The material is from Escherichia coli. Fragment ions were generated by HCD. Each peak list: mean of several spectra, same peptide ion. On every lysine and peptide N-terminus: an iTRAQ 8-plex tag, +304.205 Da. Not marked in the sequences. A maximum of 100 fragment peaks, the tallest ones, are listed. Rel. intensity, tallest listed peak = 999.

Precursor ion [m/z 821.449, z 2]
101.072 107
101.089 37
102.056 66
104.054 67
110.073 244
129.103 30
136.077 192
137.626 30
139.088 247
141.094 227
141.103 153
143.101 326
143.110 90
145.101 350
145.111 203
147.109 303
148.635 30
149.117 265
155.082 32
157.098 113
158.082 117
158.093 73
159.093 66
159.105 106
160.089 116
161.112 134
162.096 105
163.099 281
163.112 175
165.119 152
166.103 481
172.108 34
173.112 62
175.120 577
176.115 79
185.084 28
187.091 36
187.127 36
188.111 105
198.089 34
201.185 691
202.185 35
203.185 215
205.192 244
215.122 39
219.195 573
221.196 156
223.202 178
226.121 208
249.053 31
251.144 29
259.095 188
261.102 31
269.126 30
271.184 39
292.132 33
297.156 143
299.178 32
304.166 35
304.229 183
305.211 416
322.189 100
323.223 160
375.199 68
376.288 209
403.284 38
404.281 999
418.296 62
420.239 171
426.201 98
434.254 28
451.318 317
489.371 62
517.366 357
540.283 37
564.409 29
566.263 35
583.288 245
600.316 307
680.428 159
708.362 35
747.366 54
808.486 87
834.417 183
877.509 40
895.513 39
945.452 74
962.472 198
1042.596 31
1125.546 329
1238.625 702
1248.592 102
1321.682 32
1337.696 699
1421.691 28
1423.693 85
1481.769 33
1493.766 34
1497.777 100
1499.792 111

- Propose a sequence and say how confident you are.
  1) VLYQSFPQAER, 99%

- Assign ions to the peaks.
  imm(Q) = 101.072, imm(E) = 102.056, imm(Y) = 136.077, y1-NH3 = 158.093, y1 = 175.120, internal PQA = 297.156, y2 = 304.166, intact tag = 305.211, y3 = 375.199, a1 = 376.288, b1 = 404.281, internal PQAE = 426.201, a2 = 489.371, b2 = 517.366, y5-NH3 = 583.288, y5 = 600.316, b3 = 680.428, y6 = 747.366, b4 = 808.486, y7 = 834.417, b5-H2O = 877.509, b5 = 895.513, y8-NH3 = 945.452, y8 = 962.472, b6 = 1042.596, y9 = 1125.546, y10 = 1238.625, b9-NH3 = 1321.682

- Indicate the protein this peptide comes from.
  Penicillin-binding protein 1B (mrcB, P02919), residues 650 to 660.